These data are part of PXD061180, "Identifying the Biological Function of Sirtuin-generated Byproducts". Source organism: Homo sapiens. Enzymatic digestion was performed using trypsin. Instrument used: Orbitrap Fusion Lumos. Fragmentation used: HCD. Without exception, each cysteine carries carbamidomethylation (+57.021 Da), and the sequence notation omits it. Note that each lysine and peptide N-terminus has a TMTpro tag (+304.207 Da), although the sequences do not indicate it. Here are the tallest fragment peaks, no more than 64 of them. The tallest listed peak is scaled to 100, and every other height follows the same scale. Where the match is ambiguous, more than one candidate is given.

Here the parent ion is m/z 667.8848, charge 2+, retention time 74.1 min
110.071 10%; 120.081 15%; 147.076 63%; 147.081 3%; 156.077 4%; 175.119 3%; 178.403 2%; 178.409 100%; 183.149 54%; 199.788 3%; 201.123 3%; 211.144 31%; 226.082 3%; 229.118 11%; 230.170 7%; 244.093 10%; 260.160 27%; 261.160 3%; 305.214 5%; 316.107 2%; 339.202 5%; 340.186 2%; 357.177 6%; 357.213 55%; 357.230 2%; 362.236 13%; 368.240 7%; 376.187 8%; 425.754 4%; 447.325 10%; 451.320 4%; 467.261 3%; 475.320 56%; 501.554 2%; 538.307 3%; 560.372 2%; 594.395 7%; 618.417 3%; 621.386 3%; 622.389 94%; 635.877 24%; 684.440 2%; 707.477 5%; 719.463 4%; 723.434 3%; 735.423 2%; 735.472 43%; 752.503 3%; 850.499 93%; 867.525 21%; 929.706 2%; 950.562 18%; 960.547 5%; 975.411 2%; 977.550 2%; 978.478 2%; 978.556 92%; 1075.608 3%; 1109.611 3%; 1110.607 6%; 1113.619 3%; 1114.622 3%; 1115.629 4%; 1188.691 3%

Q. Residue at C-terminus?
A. It is glutamine (Q).

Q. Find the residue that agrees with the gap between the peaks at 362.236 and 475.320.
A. Measured gap 113.084 versus residue mass 113.084: a match to leucine or isoleucine (L/I).

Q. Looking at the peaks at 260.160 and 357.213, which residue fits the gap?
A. Subtraction gives 97.053, which matches the residue mass of proline (P) (97.053).

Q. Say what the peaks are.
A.
147.076  y1 +Q
260.160  y2 +L
357.213  y3 +P
362.236  b1 +G
475.320  b2 +I
622.389  b3 +F
735.472  b4 +L
850.499  b5 +D
978.556  b6 +Q
1075.608  b7 +P
1188.691  b8 +L
339.202  y3-H2O
340.186  y3-NH3
467.261  y4-H2O
960.547  b6-H2O
447.325  a2
594.395  a3
707.477  a4
950.562  a6
183.149  internal-PL-CO
201.123  internal-LD-CO
211.144  internal-PL
229.118  internal-LD
244.093  internal-DQ
261.160  internal-IF
357.177  internal-LDQ
376.187  internal-FLD
120.081  Imm-F
305.214  whole tag

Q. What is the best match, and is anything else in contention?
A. GIFLDQPLQ
How sure: firm, 99%

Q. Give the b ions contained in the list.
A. b1, b2, b3, b4, b5, b6, b7 and b8.

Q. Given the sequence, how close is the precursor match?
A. Calculation gives m/z 667.8856, hence an error of -1.2 ppm.

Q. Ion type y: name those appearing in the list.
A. y1, y2 and y3.

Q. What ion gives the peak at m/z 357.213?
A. m/z 357.213 is labelled y3, which refers to the last 3 residues (PLQ), charge 1+.